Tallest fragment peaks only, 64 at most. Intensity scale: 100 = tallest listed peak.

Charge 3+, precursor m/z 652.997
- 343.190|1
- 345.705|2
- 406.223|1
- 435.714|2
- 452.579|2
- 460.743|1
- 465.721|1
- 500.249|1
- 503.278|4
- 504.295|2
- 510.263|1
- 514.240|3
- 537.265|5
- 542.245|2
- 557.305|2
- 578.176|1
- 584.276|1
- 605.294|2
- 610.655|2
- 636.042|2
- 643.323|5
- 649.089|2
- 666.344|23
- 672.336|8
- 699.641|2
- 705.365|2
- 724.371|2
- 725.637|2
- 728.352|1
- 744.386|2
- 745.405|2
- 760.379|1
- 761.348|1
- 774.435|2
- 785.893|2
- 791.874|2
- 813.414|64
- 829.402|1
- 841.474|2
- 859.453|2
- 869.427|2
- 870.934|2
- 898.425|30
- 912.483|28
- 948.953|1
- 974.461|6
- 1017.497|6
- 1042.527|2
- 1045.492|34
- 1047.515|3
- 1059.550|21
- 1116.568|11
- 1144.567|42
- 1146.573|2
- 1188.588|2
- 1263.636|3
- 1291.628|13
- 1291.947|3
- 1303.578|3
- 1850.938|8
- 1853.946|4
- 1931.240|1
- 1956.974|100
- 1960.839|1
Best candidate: ADK[hydroxyisobutyryl]RDPEFVFYDQLK 0.90
PTMs: hydroxyisobutyrylation on K3
Chemical formula: C90H133N21O28
Calculated mass: 1955.9629 Da
Explained intensity: 81%
Cleavages seen: 8 of 14
Source protein: BOS complex subunit NCLN (Ncln, Q8VCM8)
Residues: 497-511
Taxon: Mus musculus
Order taken from the database: A1-R4, D12-K15
Peak labels:
ion	m/z
y4	503.278
y5	666.344
y6	813.414
y7	912.483
y8	1059.550
y9	1188.588
y10²⁺	643.323
b4	557.305
b5	672.336
b7	898.425
b8	1045.492
b9	1144.567
b10	1291.628
y8-NH3	1042.527
b8-H2O²⁺	514.240
a8	1017.497
a9	1116.568
a10	1263.636
precursor	1956.974

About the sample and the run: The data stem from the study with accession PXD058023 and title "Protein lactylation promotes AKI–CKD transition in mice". The sample was sourced from Mus musculus. Conditions of this sample: material: kidney. The protease used was trypsin. Instrument for these spectra: timsTOF Pro. The peak lists were processed by MaxQuant, which moves fragments of known charge to their 1+ m/z.